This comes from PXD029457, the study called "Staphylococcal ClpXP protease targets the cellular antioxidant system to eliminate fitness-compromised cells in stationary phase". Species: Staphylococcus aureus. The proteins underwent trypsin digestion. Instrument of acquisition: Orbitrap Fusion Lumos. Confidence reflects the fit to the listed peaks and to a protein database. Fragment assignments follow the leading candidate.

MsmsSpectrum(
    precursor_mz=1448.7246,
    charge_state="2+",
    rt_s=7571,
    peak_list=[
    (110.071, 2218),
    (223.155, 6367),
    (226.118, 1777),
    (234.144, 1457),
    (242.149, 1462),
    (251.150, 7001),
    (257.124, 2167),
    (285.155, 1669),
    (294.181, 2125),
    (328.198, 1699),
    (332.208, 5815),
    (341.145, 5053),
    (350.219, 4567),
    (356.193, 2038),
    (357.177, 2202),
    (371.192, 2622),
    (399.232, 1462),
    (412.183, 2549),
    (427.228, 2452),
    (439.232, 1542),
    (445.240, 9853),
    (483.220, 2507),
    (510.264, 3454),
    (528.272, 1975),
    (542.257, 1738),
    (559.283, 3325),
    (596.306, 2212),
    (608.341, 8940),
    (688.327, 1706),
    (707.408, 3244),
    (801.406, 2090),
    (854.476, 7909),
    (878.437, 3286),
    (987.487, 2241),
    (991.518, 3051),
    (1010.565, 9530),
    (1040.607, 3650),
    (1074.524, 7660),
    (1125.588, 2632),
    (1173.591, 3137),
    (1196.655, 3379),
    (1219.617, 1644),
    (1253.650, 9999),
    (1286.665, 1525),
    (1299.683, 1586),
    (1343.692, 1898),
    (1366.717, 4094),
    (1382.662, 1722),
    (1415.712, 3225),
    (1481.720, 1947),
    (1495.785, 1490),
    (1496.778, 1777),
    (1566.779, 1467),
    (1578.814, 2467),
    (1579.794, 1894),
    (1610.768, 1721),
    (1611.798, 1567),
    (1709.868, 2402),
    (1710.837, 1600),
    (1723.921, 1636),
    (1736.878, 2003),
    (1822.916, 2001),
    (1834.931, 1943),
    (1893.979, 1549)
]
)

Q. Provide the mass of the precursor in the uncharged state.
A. The value is 2895.435 Da, the product of (m/z − 1.00728) and 2.

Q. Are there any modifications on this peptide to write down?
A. No modification to report.

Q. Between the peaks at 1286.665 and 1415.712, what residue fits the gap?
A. Subtraction gives 129.047, which matches the residue mass of glutamate (E) (129.043).

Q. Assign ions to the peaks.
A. 110.071 (immonium H) | 223.155 (a2) | 234.144 (y2) | 251.150 (b2) | 332.208 (b3-H2O) | 341.145 (ENP internal) | 350.219 (b3) | 357.177 (LEN internal) | 427.228 (y4-H2O) | 445.240 (y4) | 542.257 (y5-NH3) | 559.283 (y5) | 688.327 (y6) | 801.406 (y7) | 878.437 (b8) | 987.487 (y8) | 991.518 (b9) | 1074.524 (y9) | 1173.591 (y10) | 1219.617 (b11) | 1286.665 (y11) | 1382.662 (b12) | 1415.712 (y12) | 1481.720 (b13) | 1496.778 (y13-H2O) | 1610.768 (b14) | 1822.916 (b16)

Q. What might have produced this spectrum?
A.
1. HIVINADDINNYVELVSWLENPNSK - 0.99

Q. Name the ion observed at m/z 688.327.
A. For m/z 688.327, the assignment is y6: the last 6 residues (ENPNSK), charge 1+.

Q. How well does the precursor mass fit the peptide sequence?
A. The m/z calculates to 1448.7274, so the error is -1.9 ppm.

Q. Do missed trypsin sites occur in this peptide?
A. There are none.